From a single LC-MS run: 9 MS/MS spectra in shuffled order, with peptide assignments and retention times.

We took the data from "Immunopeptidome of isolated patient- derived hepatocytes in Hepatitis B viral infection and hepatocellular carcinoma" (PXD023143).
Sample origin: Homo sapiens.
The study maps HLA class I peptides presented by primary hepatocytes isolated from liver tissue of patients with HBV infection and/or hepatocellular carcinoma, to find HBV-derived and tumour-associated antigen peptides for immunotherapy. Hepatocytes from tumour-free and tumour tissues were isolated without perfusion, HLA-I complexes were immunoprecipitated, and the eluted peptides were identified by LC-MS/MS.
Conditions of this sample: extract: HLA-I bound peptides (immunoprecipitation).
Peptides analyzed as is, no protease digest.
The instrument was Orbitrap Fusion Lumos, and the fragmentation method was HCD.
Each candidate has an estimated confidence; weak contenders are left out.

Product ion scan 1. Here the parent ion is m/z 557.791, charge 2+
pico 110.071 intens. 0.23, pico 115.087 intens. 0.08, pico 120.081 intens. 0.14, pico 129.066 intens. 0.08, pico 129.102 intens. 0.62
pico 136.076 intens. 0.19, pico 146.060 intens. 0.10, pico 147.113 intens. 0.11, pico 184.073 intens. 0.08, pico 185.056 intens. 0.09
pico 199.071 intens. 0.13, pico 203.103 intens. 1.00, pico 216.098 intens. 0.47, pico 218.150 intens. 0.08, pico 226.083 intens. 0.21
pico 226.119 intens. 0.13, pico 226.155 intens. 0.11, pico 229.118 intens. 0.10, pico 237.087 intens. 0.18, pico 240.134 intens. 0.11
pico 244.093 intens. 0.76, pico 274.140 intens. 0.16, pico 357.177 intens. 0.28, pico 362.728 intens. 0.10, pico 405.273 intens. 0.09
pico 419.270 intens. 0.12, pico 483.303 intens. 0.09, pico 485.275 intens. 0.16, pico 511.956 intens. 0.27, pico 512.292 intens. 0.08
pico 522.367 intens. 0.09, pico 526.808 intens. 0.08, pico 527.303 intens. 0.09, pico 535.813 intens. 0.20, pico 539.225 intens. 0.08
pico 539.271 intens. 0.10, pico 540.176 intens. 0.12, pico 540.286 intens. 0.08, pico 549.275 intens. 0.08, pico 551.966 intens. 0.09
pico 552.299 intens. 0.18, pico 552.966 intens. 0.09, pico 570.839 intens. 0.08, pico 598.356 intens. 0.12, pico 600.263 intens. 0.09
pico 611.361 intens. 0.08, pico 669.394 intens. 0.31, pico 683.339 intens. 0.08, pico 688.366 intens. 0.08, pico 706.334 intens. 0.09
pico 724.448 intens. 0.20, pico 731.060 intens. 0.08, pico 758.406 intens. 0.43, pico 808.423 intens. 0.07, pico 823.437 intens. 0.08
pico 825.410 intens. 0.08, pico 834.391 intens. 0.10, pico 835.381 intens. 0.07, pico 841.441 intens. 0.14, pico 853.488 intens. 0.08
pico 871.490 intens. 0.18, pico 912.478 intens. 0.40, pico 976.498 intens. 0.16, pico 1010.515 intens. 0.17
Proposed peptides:
  NEINEKIAPS | 0.95
Fragment assignments:
* 203.10 = y2
* 216.10 = a2
* 226.08 = b2-H2O
* 244.09 = b2
* 274.14 = y3
* 357.18 = b3
* 485.28 = internal INEK
* 549.28 = precursor-NH3 2+
* 600.26 = b5
* 758.41 = y7
* 823.44 = b7-H2O
* 841.44 = b7
* 871.49 = y8
* 912.48 = b8
Elution time: 38.0 minutes

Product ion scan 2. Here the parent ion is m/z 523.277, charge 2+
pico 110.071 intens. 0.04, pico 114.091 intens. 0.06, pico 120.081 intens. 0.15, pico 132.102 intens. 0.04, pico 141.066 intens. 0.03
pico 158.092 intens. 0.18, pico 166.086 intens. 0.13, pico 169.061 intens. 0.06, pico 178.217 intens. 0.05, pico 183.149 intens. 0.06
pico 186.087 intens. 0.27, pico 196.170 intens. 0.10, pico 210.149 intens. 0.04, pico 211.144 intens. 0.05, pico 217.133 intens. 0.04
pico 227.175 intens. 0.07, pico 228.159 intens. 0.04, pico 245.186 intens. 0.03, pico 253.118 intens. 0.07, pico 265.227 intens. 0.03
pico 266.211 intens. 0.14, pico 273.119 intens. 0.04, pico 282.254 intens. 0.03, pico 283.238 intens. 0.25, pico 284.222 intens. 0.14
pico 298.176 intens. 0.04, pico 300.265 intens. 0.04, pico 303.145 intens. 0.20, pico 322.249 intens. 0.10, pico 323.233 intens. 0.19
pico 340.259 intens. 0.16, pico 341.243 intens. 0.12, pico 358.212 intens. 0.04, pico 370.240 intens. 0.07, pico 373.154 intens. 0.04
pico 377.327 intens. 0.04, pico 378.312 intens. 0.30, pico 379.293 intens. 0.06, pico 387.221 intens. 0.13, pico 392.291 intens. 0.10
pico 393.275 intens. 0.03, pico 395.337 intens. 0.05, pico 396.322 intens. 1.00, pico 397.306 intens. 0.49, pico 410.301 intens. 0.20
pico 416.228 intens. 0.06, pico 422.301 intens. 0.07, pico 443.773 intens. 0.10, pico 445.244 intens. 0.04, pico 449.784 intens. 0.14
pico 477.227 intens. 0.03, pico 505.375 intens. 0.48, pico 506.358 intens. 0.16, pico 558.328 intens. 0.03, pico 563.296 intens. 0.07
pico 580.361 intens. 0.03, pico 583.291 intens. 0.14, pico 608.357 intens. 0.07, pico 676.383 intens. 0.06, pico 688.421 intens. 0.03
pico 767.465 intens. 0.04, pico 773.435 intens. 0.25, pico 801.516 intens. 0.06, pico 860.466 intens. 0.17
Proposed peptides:
  NASPLFLHF | 0.99
Fragment assignments:
* 110.07 = imm H
* 120.08 = imm F
* 158.09 = a2
* 166.09 = y1
* 169.06 = b2-NH3
* 186.09 = b2
* 273.12 = b3
* 298.18 = internal SPL
* 303.15 = y2
* 358.21 = internal PLF
* 387.22 = y6 2+
* 416.23 = y3
* 445.24 = internal SPLF
* 563.30 = y4
* 608.36 = internal PLFLH
* 676.38 = y5
* 773.44 = y6
* 860.47 = y7
Elution time: 83.3 minutes

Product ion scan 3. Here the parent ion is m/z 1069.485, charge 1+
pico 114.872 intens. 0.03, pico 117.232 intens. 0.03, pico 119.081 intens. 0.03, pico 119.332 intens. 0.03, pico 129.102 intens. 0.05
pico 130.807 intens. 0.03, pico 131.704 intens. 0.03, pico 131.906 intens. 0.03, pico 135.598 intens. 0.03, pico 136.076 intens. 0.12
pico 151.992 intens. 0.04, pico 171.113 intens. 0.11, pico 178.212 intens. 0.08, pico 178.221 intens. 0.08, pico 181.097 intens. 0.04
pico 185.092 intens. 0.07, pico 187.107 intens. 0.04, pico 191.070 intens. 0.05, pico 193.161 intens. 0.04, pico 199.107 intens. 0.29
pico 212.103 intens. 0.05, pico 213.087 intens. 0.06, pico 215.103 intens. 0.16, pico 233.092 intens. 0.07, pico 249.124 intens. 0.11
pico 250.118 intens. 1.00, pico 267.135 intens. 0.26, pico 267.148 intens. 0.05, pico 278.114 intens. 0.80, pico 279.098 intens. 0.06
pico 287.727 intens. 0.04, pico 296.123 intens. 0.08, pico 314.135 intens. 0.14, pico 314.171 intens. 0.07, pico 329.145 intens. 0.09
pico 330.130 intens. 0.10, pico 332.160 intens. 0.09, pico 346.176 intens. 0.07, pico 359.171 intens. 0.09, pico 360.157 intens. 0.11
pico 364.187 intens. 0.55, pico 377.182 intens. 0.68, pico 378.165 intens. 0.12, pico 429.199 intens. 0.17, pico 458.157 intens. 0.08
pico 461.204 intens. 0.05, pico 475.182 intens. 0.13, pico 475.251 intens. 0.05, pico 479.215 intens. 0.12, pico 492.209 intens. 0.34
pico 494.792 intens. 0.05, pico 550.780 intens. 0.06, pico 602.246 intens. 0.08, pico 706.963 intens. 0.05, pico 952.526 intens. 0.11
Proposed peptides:
  NYVDVDPTF | 0.99
Fragment assignments:
* 136.08 = imm Y
* 171.11 = internal PT-CO
* 181.10 = internal PT-H2O
* 185.09 = internal DP-CO
* 187.11 = internal VD-CO
* 199.11 = internal PT
* 213.09 = internal DP
* 215.10 = internal VD
* 249.12 = y2-H2O
* 250.12 = a2
* 267.14 = y2
* 278.11 = b2
* 296.12 = internal DPT-H2O
* 314.14 = internal DPT
* 314.17 = internal VDV
* 330.13 = internal DVD
* 346.18 = y3-H2O
* 364.19 = y3
* 377.18 = b3
* 378.17 = internal YVD
* 429.20 = internal VDVD
* 461.20 = y4-H2O
* 475.18 = b4-NH3
* 479.22 = y4
* 492.21 = b4
Elution time: 70.7 minutes

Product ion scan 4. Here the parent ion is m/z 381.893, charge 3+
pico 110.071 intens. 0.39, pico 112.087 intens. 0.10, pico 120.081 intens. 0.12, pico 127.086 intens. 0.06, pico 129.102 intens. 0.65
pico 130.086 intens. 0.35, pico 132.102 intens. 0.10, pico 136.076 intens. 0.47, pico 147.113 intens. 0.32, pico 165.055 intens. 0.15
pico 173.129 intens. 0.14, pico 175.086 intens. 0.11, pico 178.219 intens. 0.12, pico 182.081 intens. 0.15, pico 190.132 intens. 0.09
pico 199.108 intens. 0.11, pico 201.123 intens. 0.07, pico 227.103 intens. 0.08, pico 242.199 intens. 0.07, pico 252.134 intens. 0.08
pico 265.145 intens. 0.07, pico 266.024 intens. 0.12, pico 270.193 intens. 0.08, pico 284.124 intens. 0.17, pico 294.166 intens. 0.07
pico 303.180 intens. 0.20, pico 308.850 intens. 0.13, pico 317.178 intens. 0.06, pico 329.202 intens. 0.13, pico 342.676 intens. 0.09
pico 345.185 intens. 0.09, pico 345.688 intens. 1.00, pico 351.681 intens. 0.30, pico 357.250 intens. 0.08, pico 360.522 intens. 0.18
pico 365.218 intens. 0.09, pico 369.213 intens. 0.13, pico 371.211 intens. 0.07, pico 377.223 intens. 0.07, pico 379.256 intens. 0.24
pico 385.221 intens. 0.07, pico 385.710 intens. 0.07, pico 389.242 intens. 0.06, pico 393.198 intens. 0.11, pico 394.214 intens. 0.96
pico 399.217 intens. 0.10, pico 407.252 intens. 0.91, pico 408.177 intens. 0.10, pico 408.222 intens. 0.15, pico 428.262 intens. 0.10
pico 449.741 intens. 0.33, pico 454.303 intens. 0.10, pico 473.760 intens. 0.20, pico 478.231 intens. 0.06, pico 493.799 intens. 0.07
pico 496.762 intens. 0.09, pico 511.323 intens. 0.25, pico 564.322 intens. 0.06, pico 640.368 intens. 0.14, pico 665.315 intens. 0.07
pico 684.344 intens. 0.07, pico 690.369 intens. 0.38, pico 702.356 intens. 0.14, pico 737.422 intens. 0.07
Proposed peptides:
  RIHPEGPPLK | 0.99
Fragment assignments:
* 110.07 = imm H
* 112.09 = imm R-NH3
* 127.09 = b2-NH3 2+
* 129.10 = y1-H2O
* 130.09 = y1-NH3
* 147.11 = y1
* 199.11 = internal PE-CO
* 227.10 = internal PE
* 242.20 = a2
* 252.13 = internal GPP
* 270.19 = b2
* 284.12 = internal PEG
* 317.18 = b5 2+
* 345.69 = b6 2+
* 357.25 = y3
* 365.22 = internal GPPL
* 369.21 = y7 2+
* 379.26 = a3
* 389.24 = b3-H2O
* 394.21 = b7 2+
* 407.25 = b3
* 454.30 = y4
* 478.23 = internal PEGPP
* 511.32 = y5
* 640.37 = y6
* 690.37 = b6
* 737.42 = y7
Elution time: 30.0 minutes

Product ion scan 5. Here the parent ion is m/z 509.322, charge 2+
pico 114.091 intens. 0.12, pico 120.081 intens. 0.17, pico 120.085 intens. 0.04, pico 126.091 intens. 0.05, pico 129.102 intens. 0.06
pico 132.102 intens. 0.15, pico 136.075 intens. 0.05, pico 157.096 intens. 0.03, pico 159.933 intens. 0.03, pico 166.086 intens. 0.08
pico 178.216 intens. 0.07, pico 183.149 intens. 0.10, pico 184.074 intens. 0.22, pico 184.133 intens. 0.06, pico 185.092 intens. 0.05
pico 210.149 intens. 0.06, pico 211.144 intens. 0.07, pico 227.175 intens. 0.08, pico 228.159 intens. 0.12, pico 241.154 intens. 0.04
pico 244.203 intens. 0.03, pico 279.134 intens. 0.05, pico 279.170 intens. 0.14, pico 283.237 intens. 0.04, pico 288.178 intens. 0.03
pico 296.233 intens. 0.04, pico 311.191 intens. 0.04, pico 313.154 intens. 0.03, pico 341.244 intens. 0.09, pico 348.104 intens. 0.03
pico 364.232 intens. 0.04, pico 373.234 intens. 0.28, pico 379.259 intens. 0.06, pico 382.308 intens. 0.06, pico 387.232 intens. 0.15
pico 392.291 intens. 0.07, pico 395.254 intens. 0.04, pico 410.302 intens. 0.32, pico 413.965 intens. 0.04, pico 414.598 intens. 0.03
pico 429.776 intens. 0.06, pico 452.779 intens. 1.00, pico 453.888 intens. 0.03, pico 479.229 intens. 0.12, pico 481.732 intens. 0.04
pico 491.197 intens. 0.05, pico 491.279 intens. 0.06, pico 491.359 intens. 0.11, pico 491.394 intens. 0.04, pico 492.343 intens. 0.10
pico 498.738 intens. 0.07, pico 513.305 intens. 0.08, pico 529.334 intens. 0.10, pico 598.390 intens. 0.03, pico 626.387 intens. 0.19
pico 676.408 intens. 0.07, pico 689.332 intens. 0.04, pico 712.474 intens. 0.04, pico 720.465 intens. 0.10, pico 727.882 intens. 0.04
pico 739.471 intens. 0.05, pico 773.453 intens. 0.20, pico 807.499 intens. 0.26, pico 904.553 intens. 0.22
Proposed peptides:
  IPSSKLLFL | 0.99
Fragment assignments:
* 114.09 = y1-H2O
* 120.08 = imm F
* 132.10 = y1
* 157.10 = internal PS-CO
* 183.15 = a2
* 185.09 = internal PS
* 211.14 = b2
* 227.18 = internal LL
* 279.17 = y2
* 452.78 = y8 2+
* 513.31 = b5
* 598.39 = a6
* 626.39 = b6
* 720.47 = y6
* 739.47 = b7
* 807.50 = y7
* 904.55 = y8
Elution time: 81.3 minutes

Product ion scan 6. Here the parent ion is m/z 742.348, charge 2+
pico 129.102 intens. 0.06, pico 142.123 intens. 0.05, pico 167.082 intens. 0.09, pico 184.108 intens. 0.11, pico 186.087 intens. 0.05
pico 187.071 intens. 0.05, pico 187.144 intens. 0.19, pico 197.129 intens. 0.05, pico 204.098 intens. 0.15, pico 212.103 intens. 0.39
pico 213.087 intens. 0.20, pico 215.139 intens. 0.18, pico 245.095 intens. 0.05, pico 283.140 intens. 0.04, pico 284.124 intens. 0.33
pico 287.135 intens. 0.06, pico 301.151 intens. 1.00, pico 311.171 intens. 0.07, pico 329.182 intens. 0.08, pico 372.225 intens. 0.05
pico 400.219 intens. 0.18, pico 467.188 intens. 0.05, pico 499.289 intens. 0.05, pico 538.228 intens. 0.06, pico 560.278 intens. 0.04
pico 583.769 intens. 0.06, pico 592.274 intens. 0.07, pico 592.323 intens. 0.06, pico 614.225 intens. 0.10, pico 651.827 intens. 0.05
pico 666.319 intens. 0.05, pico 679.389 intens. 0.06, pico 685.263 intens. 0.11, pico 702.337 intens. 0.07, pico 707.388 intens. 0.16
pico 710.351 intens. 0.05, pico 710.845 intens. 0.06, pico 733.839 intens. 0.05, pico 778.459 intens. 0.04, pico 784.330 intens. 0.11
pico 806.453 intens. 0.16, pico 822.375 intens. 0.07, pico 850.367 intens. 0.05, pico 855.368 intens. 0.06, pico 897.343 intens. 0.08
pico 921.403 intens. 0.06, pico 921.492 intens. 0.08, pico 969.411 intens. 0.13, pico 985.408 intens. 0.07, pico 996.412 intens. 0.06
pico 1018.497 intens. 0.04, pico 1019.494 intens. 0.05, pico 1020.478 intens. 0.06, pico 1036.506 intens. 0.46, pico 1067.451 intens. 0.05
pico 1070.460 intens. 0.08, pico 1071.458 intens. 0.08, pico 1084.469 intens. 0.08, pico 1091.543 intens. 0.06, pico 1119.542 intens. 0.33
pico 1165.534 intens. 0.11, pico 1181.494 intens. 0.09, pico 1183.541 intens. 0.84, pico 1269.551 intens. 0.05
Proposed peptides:
  LTNAVAHVDDM(ox)PNA | 0.99
Fragment assignments:
* 184.11 = internal PN-CO
* 186.09 = y2-H2O
* 187.07 = y2-NH3
* 187.14 = a2
* 197.13 = b2-H2O
* 204.10 = y2
* 212.10 = internal PN
* 215.14 = b2
* 245.10 = internal M(ox)P
* 283.14 = y3-H2O
* 284.12 = y3-NH3
* 287.14 = internal TNA
* 301.15 = y3
* 311.17 = b3-H2O
* 329.18 = b3
* 372.23 = a4
* 400.22 = b4
* 467.19 = internal HVDD
* 499.29 = b5
* 583.77 = b11-NH3 2+
* 592.27 = b11 2+
* 679.39 = a7
* 707.39 = b7
* 710.35 = precursor-CH4SO 2+
* 733.84 = precursor-NH3 2+
* 778.46 = a8
* 806.45 = b8
* 850.37 = y8-CH4SO
* 897.34 = y8-NH3
* 921.40 = y9-CH4SO
* 985.41 = y9
* 1018.50 = b10-H2O
* 1019.49 = b10-H2O 13C
* 1020.48 = y10-CH4SO
* 1036.51 = b10
* 1067.45 = y10-NH3
* 1084.47 = y10
* 1119.54 = b11-CH4SO
* 1165.53 = b11-H2O
* 1183.54 = b11
* 1269.55 = y12
Elution time: 40.5 minutes

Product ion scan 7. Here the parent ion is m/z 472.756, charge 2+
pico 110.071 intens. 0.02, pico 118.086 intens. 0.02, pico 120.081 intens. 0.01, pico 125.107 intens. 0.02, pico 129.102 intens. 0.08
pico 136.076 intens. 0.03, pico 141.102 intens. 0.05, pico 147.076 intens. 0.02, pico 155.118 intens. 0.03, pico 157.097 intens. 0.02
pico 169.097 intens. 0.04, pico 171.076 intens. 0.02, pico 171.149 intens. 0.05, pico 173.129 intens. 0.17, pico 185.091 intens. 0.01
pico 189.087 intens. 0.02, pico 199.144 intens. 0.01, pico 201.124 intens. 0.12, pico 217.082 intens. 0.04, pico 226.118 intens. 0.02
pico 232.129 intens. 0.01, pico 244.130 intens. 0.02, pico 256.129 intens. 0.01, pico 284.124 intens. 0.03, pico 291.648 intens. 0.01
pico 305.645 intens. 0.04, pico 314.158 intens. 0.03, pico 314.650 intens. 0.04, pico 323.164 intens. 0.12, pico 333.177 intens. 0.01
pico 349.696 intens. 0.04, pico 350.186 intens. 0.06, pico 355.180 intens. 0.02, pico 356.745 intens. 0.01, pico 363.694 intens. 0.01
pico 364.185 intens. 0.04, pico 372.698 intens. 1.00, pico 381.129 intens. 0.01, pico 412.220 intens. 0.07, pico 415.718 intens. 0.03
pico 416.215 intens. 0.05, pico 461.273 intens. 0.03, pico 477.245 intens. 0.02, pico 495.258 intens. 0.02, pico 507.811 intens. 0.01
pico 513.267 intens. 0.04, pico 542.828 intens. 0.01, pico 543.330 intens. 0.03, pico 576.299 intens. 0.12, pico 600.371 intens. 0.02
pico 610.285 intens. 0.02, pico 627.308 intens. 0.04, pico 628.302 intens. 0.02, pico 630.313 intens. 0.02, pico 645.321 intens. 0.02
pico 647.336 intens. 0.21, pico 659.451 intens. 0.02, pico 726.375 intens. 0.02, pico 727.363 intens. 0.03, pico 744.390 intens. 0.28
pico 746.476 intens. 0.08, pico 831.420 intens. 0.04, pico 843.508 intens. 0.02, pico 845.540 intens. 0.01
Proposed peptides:
  LSPADKTNV | 0.99
Fragment assignments:
* 118.09 = y1
* 141.10 = internal PA-CO
* 157.10 = internal SP-CO
* 169.10 = internal PA
* 173.13 = a2
* 185.09 = internal SP
* 201.12 = b2
* 232.13 = y2
* 244.13 = internal DK
* 256.13 = internal SPA
* 284.12 = internal PAD
* 333.18 = y3
* 363.69 = y7-H2O 2+
* 364.19 = y7-NH3 2+
* 372.70 = y7 2+
* 412.22 = internal PADK
* 416.22 = y8 2+
* 461.27 = y4
* 513.27 = internal PADKT
* 576.30 = y5
* 627.31 = internal PADKTN
* 630.31 = y6-NH3
* 647.34 = y6
* 726.38 = y7-H2O
* 727.36 = y7-NH3
* 744.39 = y7
* 831.42 = y8
Elution time: 31.6 minutes

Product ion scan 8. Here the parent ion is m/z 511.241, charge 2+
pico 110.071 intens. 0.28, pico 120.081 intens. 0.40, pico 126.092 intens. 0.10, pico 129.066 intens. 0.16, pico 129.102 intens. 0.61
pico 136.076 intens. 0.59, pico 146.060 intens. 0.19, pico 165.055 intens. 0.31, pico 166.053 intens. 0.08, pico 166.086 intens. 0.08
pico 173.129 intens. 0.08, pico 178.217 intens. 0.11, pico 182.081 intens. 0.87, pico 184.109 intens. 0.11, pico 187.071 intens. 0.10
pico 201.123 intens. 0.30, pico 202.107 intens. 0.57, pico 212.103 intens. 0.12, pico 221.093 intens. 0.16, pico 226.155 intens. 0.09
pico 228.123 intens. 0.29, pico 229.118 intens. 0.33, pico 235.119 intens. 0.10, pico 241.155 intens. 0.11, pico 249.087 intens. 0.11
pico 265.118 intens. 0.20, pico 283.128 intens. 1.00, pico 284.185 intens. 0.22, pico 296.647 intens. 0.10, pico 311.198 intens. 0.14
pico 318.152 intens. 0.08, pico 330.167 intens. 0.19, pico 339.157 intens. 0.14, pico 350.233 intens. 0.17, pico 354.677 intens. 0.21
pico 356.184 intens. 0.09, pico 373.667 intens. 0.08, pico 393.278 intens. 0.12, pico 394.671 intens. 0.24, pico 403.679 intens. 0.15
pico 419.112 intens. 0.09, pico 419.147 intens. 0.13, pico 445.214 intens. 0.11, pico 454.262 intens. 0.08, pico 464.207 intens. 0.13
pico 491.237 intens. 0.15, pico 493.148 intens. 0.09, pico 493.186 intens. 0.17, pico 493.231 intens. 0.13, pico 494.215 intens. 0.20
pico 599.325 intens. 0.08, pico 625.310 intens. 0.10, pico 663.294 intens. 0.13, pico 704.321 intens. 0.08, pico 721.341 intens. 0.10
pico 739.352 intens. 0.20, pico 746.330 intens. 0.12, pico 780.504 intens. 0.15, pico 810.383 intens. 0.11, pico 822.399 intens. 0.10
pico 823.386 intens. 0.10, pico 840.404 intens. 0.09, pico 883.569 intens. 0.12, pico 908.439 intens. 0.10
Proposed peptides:
  NPAAHTFTY | 0.99
Fragment assignments:
* 110.07 = imm H
* 120.08 = imm F
* 136.08 = imm Y
* 182.08 = y1
* 184.11 = a2
* 212.10 = b2
* 265.12 = y2-H2O
* 283.13 = y2
* 296.65 = b6 2+
* 445.21 = y8-H2O 2+
* 491.24 = b5
* 625.31 = internal PAAHTF
* 721.34 = b7-H2O
* 739.35 = b7
* 810.38 = y7
* 822.40 = b8-H2O
* 823.39 = b8-NH3
* 840.40 = b8
Elution time: 45.9 minutes

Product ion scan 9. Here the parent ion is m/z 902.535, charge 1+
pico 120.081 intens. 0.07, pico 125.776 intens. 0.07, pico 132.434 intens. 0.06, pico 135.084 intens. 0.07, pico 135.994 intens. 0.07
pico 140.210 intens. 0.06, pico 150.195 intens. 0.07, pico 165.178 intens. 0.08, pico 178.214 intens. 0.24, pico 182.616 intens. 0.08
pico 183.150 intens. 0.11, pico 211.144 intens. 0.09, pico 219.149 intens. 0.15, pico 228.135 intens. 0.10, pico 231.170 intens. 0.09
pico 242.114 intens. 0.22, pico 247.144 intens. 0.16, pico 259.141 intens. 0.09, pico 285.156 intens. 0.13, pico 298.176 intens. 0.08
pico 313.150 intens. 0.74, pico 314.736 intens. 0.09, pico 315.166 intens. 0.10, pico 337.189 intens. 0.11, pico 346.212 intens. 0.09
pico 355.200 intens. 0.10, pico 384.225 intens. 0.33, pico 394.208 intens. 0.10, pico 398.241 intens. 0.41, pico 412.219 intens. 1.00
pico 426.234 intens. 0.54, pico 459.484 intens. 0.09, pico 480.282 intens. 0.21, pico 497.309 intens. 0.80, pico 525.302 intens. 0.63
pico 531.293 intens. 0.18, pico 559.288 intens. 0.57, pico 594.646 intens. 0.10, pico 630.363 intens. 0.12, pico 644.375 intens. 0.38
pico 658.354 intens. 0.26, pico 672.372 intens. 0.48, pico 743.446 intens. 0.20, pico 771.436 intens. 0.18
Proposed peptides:
  LPSGAVFVI | 0.98
Fragment assignments:
* 120.08 = imm F
* 183.15 = a2
* 211.14 = b2
* 228.14 = internal GAV
* 231.17 = y2
* 242.11 = internal PSG
* 298.18 = b3
* 313.15 = internal PSGA
* 315.17 = internal SGAV
* 337.19 = b4-H2O
* 346.21 = internal VFV
* 355.20 = b4
* 398.24 = a5
* 412.22 = internal PSGAV
* 426.23 = b5
* 497.31 = a6
* 525.30 = b6
* 559.29 = internal PSGAVF
* 644.38 = a7
* 672.37 = b7
* 743.45 = a8
* 771.44 = b8
Elution time: 89.5 minutes